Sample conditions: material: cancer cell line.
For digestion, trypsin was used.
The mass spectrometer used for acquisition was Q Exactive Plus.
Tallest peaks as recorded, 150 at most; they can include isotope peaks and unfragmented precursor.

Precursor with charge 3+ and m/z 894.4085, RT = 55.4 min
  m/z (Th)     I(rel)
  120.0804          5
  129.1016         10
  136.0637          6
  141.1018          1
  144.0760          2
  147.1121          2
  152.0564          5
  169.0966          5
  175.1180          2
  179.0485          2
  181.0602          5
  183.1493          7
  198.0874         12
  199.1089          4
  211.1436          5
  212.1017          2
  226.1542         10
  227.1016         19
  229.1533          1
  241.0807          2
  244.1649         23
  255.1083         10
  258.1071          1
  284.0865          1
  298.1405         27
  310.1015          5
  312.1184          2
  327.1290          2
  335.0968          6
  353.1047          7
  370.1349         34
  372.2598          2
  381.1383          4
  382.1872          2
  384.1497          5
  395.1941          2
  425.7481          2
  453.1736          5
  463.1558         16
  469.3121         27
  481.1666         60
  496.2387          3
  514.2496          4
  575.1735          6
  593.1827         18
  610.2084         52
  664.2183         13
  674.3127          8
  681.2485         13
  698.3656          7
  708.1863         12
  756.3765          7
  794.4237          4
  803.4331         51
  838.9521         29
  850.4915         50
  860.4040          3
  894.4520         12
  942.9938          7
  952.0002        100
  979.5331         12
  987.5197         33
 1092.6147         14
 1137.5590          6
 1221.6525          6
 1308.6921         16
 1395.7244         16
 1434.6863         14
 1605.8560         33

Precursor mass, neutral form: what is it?
It comes to 2680.204 Da, via (m/z − 1.00728) × 3.

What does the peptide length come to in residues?
24 residues long.

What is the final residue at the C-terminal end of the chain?
Lysine (K)

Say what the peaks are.
| m/z | ion |
|---|---|
| 147.11 | y(1) +K |
| 244.16 | y(2) +P |
| 372.26 | y(3) +K |
| 469.31 | y(4) +P |
| 850.49 | y(7) +PFH |
| 425.75 | y(7)++ |
| 979.53 | y(8) +E |
| 1092.61 | y(9) +L |
| 1221.65 | y(10) +E |
| 1308.69 | y(11) +S |
| 1395.72 | y(12) +S |
| 698.37 | y(12)++ |
| 1605.86 | y(14) +PL |
| 803.43 | y(14)++ |
| 838.95 | y(15)++ +A |
| 952.00 | y(17)++ +PE |
| 987.52 | y(18)++ +A |
| 284.09 | b(3) +[-17.0265]-QDG |
| 708.19 | b(6) +S[+79.9663]QE |
| 129.10 | y(1)-H2O |
| 226.15 | y(2)-H2O |
| 794.42 | y(14)-H2O++ |
| 942.99 | y(17)-H2O++ |
| 353.10 | b(4)-H3PO4 |
| 481.17 | b(5)-H3PO4 |
| 610.21 | b(6)-H3PO4 |
| 681.25 | b(7)-H3PO4 |
| 141.10 | int(AP-CO) |
| 169.10 | int(AP) |
| 183.15 | int(PL-CO) |
| 199.11 | int(PE-CO) |
| 211.14 | int(PL) |
| 227.10 | int(PE) |
| 258.11 | int(QE) |
| 298.14 | int(EAP) |
| 382.19 | int(PFH) |
| 395.19 | int(PEAP) |
| 514.25 | int(PLSSE) |
| 120.08 | imm F |

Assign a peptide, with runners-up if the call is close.
1. [-17.0265]-QDGS[+79.9663]QEAPEAPLSSELEPFHPKPK, 0.99

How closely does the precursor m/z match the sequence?
The m/z should be 894.4092 in theory, so the error is -0.8 ppm.

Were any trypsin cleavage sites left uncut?
No, none.

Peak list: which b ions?
b3 and b6.

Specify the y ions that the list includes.
y1, y2, y3, y4, y7, y8, y9, y10, y11, y12, y14, y15, y17 and y18.